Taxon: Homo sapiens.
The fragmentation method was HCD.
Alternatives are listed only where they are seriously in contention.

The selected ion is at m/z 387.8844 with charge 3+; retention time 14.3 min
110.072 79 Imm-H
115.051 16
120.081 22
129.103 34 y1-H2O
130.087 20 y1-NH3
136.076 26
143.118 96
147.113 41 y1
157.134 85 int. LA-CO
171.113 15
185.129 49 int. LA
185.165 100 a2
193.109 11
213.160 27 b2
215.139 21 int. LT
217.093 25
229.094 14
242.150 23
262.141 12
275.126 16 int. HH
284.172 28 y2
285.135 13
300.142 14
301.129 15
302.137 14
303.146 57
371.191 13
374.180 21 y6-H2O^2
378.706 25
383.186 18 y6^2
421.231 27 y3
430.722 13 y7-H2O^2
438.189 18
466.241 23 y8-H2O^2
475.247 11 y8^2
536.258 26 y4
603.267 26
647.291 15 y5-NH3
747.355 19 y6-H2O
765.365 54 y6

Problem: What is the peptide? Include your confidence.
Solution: VLALTQN(deam)HHK
ID confidence: confident, 99%

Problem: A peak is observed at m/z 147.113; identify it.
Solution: Ion: y1. m/z: 147.113. Corresponds to the last residue (K), charge 1+.

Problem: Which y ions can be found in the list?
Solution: y1, y2, y3, y4, y6 and y8.

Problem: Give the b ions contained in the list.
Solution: b2.